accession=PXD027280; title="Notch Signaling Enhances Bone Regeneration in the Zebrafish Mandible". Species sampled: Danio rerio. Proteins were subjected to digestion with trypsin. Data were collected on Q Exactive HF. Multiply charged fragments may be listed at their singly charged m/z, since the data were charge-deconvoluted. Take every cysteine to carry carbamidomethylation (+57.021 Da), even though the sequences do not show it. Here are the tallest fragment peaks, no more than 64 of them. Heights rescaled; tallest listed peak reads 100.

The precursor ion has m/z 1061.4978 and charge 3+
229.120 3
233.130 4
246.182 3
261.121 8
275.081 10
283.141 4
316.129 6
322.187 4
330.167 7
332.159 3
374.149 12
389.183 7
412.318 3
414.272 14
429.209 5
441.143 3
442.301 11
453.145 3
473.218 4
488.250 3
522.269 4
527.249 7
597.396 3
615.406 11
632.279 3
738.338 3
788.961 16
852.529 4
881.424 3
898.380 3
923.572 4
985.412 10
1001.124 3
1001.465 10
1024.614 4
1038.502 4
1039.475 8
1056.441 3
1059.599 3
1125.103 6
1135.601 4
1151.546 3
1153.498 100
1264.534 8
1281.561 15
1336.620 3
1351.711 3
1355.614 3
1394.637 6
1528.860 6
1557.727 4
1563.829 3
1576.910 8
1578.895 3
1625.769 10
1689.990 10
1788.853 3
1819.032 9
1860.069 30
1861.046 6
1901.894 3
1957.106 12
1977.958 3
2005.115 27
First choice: NCVVLSDIHIDIMDYIQPASCTDAEFR - fairly confident
Precursor error: +6.2 ppm
Intensity explained: 42%
Protein match: Coatomer subunit beta (copb1, Q66HV4)
Protein positions: 815-841
Organism: Danio rerio
Residues whose order the peaks leave open: N1-C2, L5-H9, I10-D14, T22-D23, A24-E25, F26-R27
Peak labels: y2 322.187, y4 522.269, y6 738.338, y7 898.380, y8 985.412, y9 1056.441, y10 1153.498, y11 1281.561, y12 1394.637, y23++ 1355.614, b2 275.081, b3 374.149, b4 473.218, b9 1038.502, b14 1625.769, b15 1788.853, b16 1901.894, y11-NH3 1264.534, y11-H2O++ 632.279, int DI 229.120